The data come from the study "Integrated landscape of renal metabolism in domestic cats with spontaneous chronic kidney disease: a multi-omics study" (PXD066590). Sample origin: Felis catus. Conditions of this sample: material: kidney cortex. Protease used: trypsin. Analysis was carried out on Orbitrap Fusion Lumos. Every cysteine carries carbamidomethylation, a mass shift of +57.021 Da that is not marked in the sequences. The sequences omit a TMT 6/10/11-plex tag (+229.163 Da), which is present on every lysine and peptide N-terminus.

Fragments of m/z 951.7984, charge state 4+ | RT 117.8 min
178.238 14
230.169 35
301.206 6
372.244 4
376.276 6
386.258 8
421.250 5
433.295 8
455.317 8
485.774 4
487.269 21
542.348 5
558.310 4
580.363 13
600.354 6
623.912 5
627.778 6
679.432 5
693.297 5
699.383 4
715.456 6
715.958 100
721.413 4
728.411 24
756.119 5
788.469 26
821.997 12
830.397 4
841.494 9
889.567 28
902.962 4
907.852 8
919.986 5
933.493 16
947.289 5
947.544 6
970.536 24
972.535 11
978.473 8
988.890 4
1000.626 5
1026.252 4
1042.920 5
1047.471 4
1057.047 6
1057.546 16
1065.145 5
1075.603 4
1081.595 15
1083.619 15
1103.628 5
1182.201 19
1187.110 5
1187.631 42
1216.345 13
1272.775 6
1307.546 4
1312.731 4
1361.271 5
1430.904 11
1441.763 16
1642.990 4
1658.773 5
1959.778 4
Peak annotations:
  376.276 y1 +K
  433.295 y2 +G
  580.363 y3 +F
  679.432 y4 +V
  889.567 y6 +PL
  623.912 y7++ +K
  1430.904 y9 +PS
  715.958 y9++
  1642.990 y11 +PD
  821.997 y11++
  1000.626 y12++ +K
  1065.145 y13++ +E
  756.119 y14+++ +H
  1182.201 y15++ +P
  788.469 y15+++
  1361.271 y18++ +TQE
  907.852 y18+++
  1026.252 y21+++ +LEI
  301.206 b1 +A
  372.244 b2 +A
  487.269 b3 +D
  600.354 b4 +L
  728.411 b5 +Q
  841.494 b6 +L
  970.536 b7 +E
  1083.619 b8 +I
  1312.731 b10 +TQ
  1441.763 b11 +E
  902.962 b14++ +PHE
  1081.595 b15++ +K
  1187.631 b17++ +PD
  972.535 b20+++ +PSK
  1075.603 b23+++ +PLV
  947.289 precursor-H2O++++
  947.544 precursor-NH3++++
  455.317 int. KP
  542.348 int. PSK
  699.383 int. EKPD
  721.413 int. PHEK
  933.493 int. PHEKPD
  230.169 cleaved tag
Best candidate: AADLQLEITQEPHEKPDPSKPLVFGK (prob. 0.99)
Modifications: only the fixed ones | Elemental formula: C162[13C]16H287N37[15N]4O49 | Monoisotopic mass: 3803.1645 Da | Mass error: +0.0 ppm | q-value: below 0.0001 | Protein match: Branched-chain-amino-acid aminotransferase (BCAT2, A0ABI8AA92) | Residues: 53-78 | Species: Felis catus | Neutral mass: 3803.164 Da | Stretches of unproven order: T9-Q10, P16-D17, P18-S19, P21-L22